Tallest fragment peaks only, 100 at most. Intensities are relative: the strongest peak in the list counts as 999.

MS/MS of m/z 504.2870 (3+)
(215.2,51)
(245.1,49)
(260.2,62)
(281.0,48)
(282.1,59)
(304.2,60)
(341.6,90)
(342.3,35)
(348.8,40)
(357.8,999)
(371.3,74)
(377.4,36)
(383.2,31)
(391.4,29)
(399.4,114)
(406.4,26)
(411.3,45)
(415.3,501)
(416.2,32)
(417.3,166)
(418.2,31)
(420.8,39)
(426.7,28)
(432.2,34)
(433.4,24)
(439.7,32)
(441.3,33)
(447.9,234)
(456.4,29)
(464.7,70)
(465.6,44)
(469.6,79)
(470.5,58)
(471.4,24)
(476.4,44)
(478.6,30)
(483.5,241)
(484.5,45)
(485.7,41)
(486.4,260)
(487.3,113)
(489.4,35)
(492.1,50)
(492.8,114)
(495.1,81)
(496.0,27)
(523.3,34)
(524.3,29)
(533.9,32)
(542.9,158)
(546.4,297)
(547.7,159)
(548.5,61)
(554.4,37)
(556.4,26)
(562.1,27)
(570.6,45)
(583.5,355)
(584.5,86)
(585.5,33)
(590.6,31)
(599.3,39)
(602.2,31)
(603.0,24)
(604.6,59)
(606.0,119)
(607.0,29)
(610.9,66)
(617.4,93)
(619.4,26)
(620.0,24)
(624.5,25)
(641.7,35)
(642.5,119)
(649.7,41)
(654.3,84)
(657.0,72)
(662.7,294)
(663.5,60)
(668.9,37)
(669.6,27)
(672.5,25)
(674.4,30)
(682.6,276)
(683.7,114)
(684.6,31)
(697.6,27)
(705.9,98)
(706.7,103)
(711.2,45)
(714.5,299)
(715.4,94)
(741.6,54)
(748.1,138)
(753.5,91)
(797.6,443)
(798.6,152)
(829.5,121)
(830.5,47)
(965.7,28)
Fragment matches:
mz,ion
304.2,y(2)
357.8,y(6)++
399.4,b(7)++
415.3,y(7)++
417.3,y(3)
418.2,y(3) 13C
447.9,b(8)++
483.5,b(9)++
546.4,y(4)
583.5,b(5)
584.5,b(5) 13C
617.4,y(5)
682.6,b(6)
683.7,b(6) 13C
714.5,y(6)
715.4,y(6) 13C
797.6,b(7)
798.6,b(7) 13C
829.5,y(7)
830.5,y(7) 13C
965.7,b(9)
ID: KLDLLVDPAELER (0.99)
PTMs: none | Chemical formula: C67H115N17O22 | Theoretical neutral mass: 1509.8403 Da | Observed mass: 1509.839 Da

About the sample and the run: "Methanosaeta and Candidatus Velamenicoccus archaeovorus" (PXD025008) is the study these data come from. Sample conditions: run type: fraction series; organism: Methanosaeta and Candidatus Velamenicoccus archaeovorus (enrichment culture); material: cells; medium: methanogenic medium with limonene as carbon source; fraction: gel slice 10. Protease: trypsin. The instrument in this experiment was LTQ Orbitrap Velos; ions were fragmented by CID. Fragments were measured at unit resolution, so match them within 0.5 m/z.